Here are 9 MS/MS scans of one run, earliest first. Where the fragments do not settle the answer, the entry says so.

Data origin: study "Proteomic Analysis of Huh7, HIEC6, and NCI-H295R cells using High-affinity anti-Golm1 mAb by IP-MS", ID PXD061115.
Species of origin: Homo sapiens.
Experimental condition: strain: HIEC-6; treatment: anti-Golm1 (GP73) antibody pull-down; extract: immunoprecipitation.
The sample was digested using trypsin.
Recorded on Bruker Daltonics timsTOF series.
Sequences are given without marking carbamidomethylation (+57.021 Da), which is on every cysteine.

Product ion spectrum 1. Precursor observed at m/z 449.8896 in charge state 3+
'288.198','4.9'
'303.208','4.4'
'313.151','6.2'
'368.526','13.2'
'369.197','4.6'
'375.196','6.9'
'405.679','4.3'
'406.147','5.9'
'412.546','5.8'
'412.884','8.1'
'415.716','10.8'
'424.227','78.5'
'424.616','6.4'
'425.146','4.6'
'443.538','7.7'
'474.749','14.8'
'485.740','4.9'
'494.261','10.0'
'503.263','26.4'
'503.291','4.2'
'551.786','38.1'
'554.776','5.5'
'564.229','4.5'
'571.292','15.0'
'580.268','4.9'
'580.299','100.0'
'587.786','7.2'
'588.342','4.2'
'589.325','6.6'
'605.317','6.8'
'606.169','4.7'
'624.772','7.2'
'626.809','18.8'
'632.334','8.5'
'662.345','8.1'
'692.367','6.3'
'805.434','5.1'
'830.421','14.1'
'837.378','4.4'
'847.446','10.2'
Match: GMGPGTPAGYGR(me)GR
Conf.: unlikely
Interpreted peaks: {"313.151": "internal GPGT", "415.716": "y8-NH3++", "424.227": "y8++", "474.749": "y9++", "494.261": "y10-H2O++", "503.263": "y10++", "551.786": "y11++", "571.292": "y12-H2O++", "580.299": "y12++", "605.317": "y5-NH3", "830.421": "y8-NH3", "847.446": "y8"}

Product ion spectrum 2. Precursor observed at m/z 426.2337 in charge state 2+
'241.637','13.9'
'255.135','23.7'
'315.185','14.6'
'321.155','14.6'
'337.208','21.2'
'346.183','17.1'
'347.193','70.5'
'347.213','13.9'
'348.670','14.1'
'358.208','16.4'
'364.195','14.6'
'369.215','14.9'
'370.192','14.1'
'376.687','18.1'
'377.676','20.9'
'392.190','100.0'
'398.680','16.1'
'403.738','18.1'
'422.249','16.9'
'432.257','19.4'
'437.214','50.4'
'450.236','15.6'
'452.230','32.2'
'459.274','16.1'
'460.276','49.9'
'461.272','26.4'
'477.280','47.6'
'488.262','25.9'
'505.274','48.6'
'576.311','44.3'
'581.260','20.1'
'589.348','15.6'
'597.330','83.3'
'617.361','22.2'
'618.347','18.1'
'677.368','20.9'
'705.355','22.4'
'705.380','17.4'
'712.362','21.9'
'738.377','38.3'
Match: (+26)-LDHLAEK
Conf.: likely
Interpreted peaks: {"255.135": "b2", "347.193": "y3", "364.195": "a3", "392.190": "b3", "437.214": "internal DHLA", "460.276": "y4", "477.280": "a4", "505.274": "b4", "576.311": "b5", "597.330": "y5", "705.355": "b6", "712.362": "y6"}

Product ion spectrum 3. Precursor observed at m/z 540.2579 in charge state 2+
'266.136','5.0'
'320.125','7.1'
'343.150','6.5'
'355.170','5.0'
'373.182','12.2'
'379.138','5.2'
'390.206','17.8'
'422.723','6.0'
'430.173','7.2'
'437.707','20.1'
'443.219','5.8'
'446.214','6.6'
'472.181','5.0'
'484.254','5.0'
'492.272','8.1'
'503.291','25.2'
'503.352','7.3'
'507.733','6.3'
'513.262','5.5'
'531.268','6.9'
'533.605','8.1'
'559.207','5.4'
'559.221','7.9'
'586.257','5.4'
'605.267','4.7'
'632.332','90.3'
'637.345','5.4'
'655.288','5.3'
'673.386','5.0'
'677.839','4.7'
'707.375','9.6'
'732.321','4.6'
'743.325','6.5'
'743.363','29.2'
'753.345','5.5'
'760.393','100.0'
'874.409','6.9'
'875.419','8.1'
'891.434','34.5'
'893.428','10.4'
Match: STMQELNSR(me)
Conf.: probable
Intensity explained: 69%; Organism: Homo sapiens; Order not fixed by the main ion series: S1-T2, N7-R9
Interpreted peaks: {"320.125": "b3", "373.182": "y3-NH3", "390.206": "y3", "430.173": "b4-H2O", "437.707": "y7-NH3++", "446.214": "y7++", "503.291": "y4", "559.221": "b5-H2O", "632.332": "y5", "743.363": "y6-NH3", "760.393": "y6", "874.409": "y7-NH3", "891.434": "y7"}

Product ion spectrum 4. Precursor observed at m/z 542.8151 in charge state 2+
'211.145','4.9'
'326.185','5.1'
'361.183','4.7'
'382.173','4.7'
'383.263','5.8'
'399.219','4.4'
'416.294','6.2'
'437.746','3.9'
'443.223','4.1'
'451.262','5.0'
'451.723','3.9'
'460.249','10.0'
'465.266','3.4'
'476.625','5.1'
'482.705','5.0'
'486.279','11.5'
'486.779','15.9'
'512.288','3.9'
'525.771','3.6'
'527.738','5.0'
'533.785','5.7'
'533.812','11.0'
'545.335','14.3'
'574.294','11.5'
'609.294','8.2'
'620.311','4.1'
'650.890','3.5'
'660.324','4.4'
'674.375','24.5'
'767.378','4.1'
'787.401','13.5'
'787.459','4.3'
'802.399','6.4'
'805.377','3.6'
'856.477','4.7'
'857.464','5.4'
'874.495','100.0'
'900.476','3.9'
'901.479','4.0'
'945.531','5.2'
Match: (+26)-LASLEELKR
Conf.: likely
Interpreted peaks: {"211.145": "b2", "416.294": "y3", "437.746": "y7++", "533.812": "p-H2O++", "545.335": "y4", "674.375": "y5", "787.459": "y6", "856.477": "y7-H2O", "857.464": "y7-NH3", "874.495": "y7", "945.531": "y8"}

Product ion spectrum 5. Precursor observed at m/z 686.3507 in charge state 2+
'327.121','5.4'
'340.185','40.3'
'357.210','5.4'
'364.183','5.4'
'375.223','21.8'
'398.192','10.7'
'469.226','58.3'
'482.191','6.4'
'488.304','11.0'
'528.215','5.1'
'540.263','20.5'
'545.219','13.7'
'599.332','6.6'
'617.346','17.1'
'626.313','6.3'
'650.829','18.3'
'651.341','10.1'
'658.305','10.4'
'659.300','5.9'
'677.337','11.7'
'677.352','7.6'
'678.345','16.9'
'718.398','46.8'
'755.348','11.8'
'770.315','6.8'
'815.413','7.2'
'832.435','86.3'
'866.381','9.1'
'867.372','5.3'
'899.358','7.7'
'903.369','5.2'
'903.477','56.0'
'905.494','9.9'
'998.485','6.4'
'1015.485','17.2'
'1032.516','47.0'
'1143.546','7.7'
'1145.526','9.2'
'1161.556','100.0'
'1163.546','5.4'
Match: (+26)-ALEEANTELEVK
Conf.: probable
Intensity explained: 76%; Organism: Homo sapiens; Order not fixed by the main ion series: A1-L2, E10-K12
Interpreted peaks: {"340.185": "b3", "357.210": "y3-H2O", "375.223": "y3", "469.226": "b4", "488.304": "y4", "540.263": "b5", "599.332": "y5-H2O", "617.346": "y5", "718.398": "y6", "755.348": "b7", "815.413": "y7-NH3", "832.435": "y7", "866.381": "b8-H2O", "867.372": "b8-NH3", "903.477": "y8", "1015.485": "y9-NH3", "1032.516": "y9", "1143.546": "y10-H2O", "1161.556": "y10"}

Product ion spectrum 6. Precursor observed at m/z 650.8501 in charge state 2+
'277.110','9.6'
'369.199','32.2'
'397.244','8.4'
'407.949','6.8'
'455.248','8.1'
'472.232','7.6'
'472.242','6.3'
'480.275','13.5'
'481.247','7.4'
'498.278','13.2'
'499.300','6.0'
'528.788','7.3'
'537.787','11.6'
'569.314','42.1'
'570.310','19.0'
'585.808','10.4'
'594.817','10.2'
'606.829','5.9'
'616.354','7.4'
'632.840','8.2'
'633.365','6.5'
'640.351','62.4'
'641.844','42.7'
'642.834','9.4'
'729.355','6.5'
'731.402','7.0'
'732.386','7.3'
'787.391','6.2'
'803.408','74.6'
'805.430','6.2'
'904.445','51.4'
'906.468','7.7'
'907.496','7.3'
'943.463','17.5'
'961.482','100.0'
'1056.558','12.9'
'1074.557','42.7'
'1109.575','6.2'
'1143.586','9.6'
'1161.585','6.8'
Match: (+26)-LSLGTYASLHGR
Conf.: probable
Intensity explained: 69%; Organism: Homo sapiens; Order not fixed by the main ion series: S8-L9, H10-R12
Interpreted peaks: {"369.199": "y3", "397.244": "b4", "472.242": "y9-H2O++", "480.275": "b5-H2O", "481.247": "y9++", "528.788": "y10-H2O++", "537.787": "y10++", "569.314": "y5", "640.351": "y6", "641.844": "p-H2O++", "732.386": "b7", "803.408": "y7", "943.463": "y9-H2O", "961.482": "y9", "1056.558": "y10-H2O", "1074.557": "y10", "1143.586": "y11-H2O", "1161.585": "y11"}

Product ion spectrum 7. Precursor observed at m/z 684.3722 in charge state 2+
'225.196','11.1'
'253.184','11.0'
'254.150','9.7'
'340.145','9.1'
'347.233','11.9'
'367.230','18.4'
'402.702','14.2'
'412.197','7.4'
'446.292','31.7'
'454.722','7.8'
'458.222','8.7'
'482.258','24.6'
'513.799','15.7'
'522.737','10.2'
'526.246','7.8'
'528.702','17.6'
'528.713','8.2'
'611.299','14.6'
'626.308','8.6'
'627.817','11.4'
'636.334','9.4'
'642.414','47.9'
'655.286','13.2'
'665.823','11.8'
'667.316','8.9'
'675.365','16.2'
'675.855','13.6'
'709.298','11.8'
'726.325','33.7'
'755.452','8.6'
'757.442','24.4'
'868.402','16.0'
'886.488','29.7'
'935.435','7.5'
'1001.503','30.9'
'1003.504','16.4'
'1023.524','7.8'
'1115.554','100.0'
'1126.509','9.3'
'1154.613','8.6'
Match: (+26)-LLNDEDPVVVTK
Conf.: probable
Intensity explained: 65%; Organism: Homo sapiens; Order not fixed by the main ion series: L1-L2, P7-V8, V10-K12
Interpreted peaks: {"225.196": "a2", "253.184": "b2", "347.233": "y3", "367.230": "b3", "446.292": "y4", "482.258": "b4", "611.299": "b5", "642.414": "y6", "675.365": "p-H2O++", "675.855": "p-NH3++", "709.298": "b6-NH3", "726.325": "b6", "757.442": "y7", "886.488": "y8", "1001.503": "y9", "1003.504": "b9-H2O", "1115.554": "y10"}

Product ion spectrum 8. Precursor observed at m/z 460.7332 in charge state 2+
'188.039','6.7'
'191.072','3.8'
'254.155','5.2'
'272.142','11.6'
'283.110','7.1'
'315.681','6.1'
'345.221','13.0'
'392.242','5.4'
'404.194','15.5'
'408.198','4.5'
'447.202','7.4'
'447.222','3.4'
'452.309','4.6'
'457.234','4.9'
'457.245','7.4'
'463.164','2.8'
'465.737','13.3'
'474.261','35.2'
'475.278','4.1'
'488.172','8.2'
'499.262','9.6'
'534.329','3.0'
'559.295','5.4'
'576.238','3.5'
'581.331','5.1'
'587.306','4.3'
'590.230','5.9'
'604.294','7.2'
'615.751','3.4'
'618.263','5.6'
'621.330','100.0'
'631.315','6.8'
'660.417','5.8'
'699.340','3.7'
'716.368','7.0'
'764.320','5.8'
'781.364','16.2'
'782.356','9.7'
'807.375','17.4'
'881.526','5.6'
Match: (+26)-LCFEGLR
Conf.: probable
Intensity explained: 49%; Organism: Homo sapiens; Order not fixed by the main ion series: G5-R7
Interpreted peaks: {"272.142": "a2", "345.221": "y3", "447.202": "b3", "447.222": "internal FEGL", "457.234": "y4-NH3", "474.261": "y4", "576.238": "b4", "621.330": "y5", "781.364": "y6"}

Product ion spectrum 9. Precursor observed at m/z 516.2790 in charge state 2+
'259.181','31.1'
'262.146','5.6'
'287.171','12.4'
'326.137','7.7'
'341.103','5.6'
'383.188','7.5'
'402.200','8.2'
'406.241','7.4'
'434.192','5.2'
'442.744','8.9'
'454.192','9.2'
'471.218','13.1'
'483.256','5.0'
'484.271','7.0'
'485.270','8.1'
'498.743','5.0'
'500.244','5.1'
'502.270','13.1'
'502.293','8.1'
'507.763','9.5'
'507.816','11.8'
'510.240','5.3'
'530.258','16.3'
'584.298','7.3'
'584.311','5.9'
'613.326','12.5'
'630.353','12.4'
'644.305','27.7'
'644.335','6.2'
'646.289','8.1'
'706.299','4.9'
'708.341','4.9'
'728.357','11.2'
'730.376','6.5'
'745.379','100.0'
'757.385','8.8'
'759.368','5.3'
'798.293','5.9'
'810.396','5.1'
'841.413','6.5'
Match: (+26)-FLDQNLQK
Conf.: likely
Interpreted peaks: {"259.181": "a2", "287.171": "b2", "402.200": "b3", "471.218": "internal LDQN", "485.270": "y4-NH3", "502.293": "y4", "507.763": "p-NH3++", "530.258": "b4", "613.326": "y5-NH3", "630.353": "y5", "644.305": "b5", "728.357": "y6-NH3", "745.379": "y6", "757.385": "b6"}